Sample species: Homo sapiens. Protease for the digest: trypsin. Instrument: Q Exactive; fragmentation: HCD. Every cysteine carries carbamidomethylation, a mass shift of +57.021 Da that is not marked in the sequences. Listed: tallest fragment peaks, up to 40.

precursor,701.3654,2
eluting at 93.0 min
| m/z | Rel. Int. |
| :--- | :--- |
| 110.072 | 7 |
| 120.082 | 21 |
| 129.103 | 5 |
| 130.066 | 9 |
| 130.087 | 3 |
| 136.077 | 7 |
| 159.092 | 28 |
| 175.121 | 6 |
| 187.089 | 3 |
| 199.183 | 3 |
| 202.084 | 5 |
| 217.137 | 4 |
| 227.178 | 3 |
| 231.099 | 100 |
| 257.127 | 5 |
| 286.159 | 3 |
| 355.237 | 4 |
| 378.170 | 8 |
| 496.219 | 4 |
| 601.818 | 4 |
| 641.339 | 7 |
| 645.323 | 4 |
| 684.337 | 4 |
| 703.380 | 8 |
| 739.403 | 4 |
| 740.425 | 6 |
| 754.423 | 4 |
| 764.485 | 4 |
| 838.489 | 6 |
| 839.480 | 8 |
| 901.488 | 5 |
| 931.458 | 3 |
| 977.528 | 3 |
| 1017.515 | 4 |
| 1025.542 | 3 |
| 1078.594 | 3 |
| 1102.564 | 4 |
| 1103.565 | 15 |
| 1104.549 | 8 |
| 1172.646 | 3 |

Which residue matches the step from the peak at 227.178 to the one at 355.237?
Delta = 128.059; match: glutamine (Q) (residue mass 128.059).

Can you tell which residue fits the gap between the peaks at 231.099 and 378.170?
Gap: 147.071 | Match: phenylalanine (F) | Residue mass: 147.068

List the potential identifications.
1. IIQQAGQVWFPD [high, 99%]

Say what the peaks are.
imm F 120.082
imm W 159.092
a2 199.183
b2 227.178
y2 231.099
int QQ 257.127
int VW 286.159
b3 355.237
y3 378.170
b8 838.489

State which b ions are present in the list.
b2, b3 and b8.